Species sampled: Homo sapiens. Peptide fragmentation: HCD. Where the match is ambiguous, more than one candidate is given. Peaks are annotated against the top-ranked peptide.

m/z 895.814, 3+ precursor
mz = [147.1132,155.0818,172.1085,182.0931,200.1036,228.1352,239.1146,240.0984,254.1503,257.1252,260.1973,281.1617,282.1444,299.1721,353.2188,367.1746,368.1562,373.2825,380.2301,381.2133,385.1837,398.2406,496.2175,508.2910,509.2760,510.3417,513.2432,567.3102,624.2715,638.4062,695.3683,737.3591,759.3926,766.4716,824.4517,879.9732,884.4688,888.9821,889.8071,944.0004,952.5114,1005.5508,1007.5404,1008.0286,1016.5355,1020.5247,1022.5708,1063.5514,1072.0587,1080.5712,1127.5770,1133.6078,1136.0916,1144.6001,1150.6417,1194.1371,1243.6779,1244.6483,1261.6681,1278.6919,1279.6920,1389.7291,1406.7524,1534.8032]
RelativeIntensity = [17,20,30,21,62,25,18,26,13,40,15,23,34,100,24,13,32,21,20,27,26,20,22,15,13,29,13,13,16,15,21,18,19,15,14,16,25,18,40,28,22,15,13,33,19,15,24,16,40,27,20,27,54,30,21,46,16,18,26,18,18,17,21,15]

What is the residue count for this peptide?
22 residues.

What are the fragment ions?
147.1132 → y1
260.1973 → y2
373.2825 → y3
510.3417 → y4
638.4062 → y5
1022.5708 → y8
1150.6417 → y9
1278.6919 → y10
1406.7524 → y11
1534.8032 → y12
824.4517 → y13 2+
952.5114 → y15 2+
1016.5355 → y16 2+
1080.5712 → y17 2+
1144.6001 → y18 2+
1194.1371 → y19 2+
1243.6779 → y20 2+
200.1036 → b2
299.1721 → b3
398.2406 → b4
1005.5508 → y8-NH3
567.3102 → y9-NH3 2+
695.3683 → y11-NH3 2+
759.3926 → y12-NH3 2+
879.9732 → y14-NH3 2+
944.0004 → y15-NH3 2+
1008.0286 → y16-NH3 2+
1072.0587 → y17-NH3 2+
1136.0916 → y18-NH3 2+
182.0931 → b2-H2O
281.1617 → b3-H2O
282.1444 → b3-NH3
380.2301 → b4-H2O
381.2133 → b4-NH3
508.2910 → b5-H2O
509.2760 → b5-NH3
1020.5247 → b9-H2O
1133.6078 → b10-H2O
1261.6681 → b11-H2O
1389.7291 → b12-H2O
172.1085 → a2
889.8071 → precursor-H2O 3+
228.1352 → internal VQ
257.1252 → internal QQ
385.1837 → internal QQQ
513.2432 → internal QQQQ
1279.6920 → y10 isotope

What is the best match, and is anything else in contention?
1. QAVVQQQQQLQQQQQQQQHLIK | 0.99

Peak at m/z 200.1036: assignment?
The peak at m/z 200.1036 belongs to b2, i.e. the first 2 residues (QA), charge 1+.

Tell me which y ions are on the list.
y1, y2, y3, y4, y5, y8, y9, y10, y11, y12, y13, y15, y16, y17, y18, y19 and y20.

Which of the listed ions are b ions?
b2, b3 and b4.

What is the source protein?
Mediator of RNA polymerase II transcription subunit 15 (MED15, Q96RN5), residues 201 to 222.